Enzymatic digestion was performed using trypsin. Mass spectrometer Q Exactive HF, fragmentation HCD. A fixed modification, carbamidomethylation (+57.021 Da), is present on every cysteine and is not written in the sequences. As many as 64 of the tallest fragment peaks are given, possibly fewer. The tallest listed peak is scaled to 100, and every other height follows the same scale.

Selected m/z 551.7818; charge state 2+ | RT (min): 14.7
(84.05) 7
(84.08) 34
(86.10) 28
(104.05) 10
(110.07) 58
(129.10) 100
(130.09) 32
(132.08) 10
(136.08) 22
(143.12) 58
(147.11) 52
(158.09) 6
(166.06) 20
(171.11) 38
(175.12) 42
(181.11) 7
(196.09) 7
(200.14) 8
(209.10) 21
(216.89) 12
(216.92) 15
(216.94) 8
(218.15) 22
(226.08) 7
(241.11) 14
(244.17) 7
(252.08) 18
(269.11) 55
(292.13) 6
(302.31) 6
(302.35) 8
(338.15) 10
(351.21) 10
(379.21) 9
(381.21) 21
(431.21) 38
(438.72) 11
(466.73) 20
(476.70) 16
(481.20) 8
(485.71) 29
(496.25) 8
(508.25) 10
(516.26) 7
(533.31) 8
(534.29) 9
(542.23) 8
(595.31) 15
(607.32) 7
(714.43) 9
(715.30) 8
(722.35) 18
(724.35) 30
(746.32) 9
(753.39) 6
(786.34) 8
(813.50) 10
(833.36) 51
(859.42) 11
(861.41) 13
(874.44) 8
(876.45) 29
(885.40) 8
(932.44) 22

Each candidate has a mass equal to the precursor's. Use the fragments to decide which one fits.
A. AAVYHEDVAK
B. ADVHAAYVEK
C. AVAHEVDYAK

AVAHEVDYAK, choice C. How many b and y ions match? 7 for A, 2 for B and 17 for C.

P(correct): 99%
Assignments: 84.05 -> imm(E-H2O), 84.08 -> imm(K-NH3), 110.07 -> imm(H), 129.10 -> y1-H2O, 130.09 -> y1-NH3, 136.08 -> imm(Y), 143.12 -> a2, 147.11 -> y1, 171.11 -> b2, 181.11 -> internal AH-CO, 200.14 -> y2-H2O, 209.10 -> internal AH, 218.15 -> y2, 338.15 -> internal AHE, 351.21 -> a4, 379.21 -> b4, 381.21 -> y3, 431.21 -> y7++, 466.73 -> y8++, 481.20 -> internal HEVD, 496.25 -> y4, 508.25 -> b5, 516.26 -> y9++, 595.31 -> y5, 607.32 -> b6, 722.35 -> b7, 724.35 -> y6, 861.41 -> y7, 885.40 -> b8, 932.44 -> y8